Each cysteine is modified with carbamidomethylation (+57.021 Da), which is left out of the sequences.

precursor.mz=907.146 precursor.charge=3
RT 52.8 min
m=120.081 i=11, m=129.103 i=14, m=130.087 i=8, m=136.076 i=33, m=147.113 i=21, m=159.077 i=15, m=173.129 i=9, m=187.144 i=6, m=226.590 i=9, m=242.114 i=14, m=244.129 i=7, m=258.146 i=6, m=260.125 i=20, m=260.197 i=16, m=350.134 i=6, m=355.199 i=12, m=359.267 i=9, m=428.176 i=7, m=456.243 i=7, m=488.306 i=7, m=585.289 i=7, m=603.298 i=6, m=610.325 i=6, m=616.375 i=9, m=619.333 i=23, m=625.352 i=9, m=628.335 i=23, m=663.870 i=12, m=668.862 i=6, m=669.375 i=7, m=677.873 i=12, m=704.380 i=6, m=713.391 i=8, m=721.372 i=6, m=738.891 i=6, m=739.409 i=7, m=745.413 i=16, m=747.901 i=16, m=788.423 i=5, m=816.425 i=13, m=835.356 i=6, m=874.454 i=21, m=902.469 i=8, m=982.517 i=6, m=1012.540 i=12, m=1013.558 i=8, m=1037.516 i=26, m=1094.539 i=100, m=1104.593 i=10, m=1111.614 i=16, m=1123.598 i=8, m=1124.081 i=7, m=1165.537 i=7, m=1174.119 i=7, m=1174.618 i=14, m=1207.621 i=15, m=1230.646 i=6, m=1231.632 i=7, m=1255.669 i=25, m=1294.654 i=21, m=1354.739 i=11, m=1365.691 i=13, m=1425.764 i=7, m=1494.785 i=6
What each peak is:
147.113	y1 +K
260.197	y2 +L
359.267	y3 +V
488.306	y4 +E
616.375	y5 +Q
745.413	y6 +E
874.454	y7 +E
1037.516	y8 +Y
1094.539	y9 +G
1207.621	y10 +L
1294.654	y11 +S
1365.691	y12 +A
1123.598	y21++
1174.119	y22++ +T
1230.646	y23++ +L
159.077	b2 +TG
260.125	b3 +T
603.298	b6 +LTE
816.425	b8 +GR
1012.540	b10 +PV
1111.614	b11 +V
1255.669	b13 +SG
628.335	b13++
1354.739	b14 +V
677.873	b14++
1425.764	b15 +A
713.391	b15++
129.103	y1-H2O
130.087	y1-NH3
242.114	b3-H2O
355.199	b4-H2O
456.243	b5-H2O
585.289	b6-H2O
619.333	b13-H2O++
668.862	b14-H2O++
704.380	b15-H2O++
1494.785	b16-H2O
747.901	b16-H2O++
788.423	a8
244.129	internal VSG
258.146	internal VAS
350.134	internal GYE
136.076	imm. Y
1174.618	y22++ isotope
Plausible peptides:
1. TGTLTEGRPVVSGVASLGYEEQEVLK, confident, 99%
Modified residues: none
Elemental formula: C118H195N31O42
Theoretical neutral mass: 2718.4076 Da
Explained intensity: 81%
Backbone bonds with an ion: 21 of 25
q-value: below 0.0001
Neutral mass: 2718.416 Da
Residues the ladder does not order: T1-G2, G7-R8, P9-V10, S12-G13

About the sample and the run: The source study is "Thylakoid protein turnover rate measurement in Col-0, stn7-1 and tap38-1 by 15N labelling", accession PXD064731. Species: Arabidopsis thaliana. Experimental condition: strain: Col-0; genotype: wild type; treatment: 15N metabolic labelling. The proteins had been digested by trypsin. Fragmentation: HCD; instrument: Orbitrap Exploris 240.